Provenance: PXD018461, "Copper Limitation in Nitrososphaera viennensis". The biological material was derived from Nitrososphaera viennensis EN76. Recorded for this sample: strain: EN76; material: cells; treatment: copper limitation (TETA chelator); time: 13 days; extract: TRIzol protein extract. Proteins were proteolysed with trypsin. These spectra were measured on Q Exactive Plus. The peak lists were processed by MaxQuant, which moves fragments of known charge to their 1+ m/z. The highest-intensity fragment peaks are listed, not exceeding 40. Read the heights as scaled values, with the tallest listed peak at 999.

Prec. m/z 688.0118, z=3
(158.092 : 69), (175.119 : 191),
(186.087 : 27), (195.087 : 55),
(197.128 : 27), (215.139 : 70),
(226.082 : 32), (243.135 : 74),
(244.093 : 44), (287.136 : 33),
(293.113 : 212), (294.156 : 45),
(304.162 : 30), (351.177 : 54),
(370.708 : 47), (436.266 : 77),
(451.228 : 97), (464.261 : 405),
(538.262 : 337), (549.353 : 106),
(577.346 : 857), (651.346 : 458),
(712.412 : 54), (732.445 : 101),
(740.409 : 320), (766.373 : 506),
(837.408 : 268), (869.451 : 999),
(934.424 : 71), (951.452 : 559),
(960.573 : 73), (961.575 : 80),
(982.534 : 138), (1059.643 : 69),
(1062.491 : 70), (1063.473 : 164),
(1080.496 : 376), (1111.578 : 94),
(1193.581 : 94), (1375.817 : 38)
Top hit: HGVGIIYEIENADLSFER
Conf.: 99%
PTMs: none
Calculated monoisotopic mass: 2061.0167 Da
Precursor mass error: -1.5 ppm
Explained intensity: 95%
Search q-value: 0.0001
Protein: Thaumarchaeal output domain-containing protein (NVIE_018120, A0A060HRD0)
Ion assignments: 158.092 (y1-NH3+) | 175.119 (y1+) | 186.087 (internal NA) | 195.087 (b2+) | 215.139 (internal EI-CO) | 226.082 (internal EN-H2O) | 243.135 (internal EI) | 244.093 (internal EN) | 287.136 (y2-NH3+) | 293.113 (internal YE) | 294.156 (b3+) | 304.162 (y2+) | 351.177 (b4+) | 370.708 (b7++) | 436.266 (a5+) | 451.228 (y3+) | 464.261 (b5+) | 538.262 (y4+) | 549.353 (a6+) | 577.346 (b6+) | 651.346 (y5+) | 712.412 (a7+) | 740.409 (b7+) | 766.373 (y6+) | 837.408 (y7+) | 869.451 (b8+) | 934.424 (y8-NH3+) | 951.452 (y8+) | 982.534 (b9+) | 1062.491 (y9-H2O+) | 1063.473 (y9-NH3+) | 1080.496 (y9+) | 1111.578 (b10+) | 1193.581 (y10+)